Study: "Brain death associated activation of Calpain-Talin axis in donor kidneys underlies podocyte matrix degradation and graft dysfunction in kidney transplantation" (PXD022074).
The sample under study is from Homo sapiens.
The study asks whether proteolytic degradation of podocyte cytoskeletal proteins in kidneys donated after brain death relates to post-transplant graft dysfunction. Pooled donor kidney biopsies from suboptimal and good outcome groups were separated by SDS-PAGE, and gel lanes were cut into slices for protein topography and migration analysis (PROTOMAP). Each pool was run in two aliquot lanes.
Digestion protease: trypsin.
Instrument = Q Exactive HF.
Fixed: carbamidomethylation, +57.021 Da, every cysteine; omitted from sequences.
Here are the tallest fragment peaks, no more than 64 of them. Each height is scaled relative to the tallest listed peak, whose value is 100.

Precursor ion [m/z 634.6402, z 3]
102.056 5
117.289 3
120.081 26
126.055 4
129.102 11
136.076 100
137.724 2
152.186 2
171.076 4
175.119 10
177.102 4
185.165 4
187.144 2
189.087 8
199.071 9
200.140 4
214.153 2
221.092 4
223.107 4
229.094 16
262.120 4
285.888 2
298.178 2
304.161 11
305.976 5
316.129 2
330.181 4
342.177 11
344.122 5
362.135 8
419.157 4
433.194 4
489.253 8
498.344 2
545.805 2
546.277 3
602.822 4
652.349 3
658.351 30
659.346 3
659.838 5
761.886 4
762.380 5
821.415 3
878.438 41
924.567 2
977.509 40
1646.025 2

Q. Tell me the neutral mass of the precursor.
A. 1900.899 Da, calculated as (m/z − 1.00728) × 3.

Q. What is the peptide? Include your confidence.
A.
* ESYGFNNIVGYPKEER (99%)

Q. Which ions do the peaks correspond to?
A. a1 102.06, immonium F 120.08, immonium Y 136.08, y1 175.12, a2 189.09, b2-H2O 199.07, internal YG 221.09, internal NN 229.09, internal FN 262.12, y2 304.16, internal NNI 342.18, b3-H2O 362.14, b4-H2O 419.16, y8++ 489.25, y10++ 602.82, y5 658.35, y11++ 659.84, y13++ 761.89, y6 821.42, y7 878.44, y8 977.51

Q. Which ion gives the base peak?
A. Identity of m/z 136.076: immonium Y - the immonium ion of tyrosine.

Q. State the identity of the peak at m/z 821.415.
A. That peak, m/z 821.415, is y6: the last 6 residues (YPKEER), charge 1+.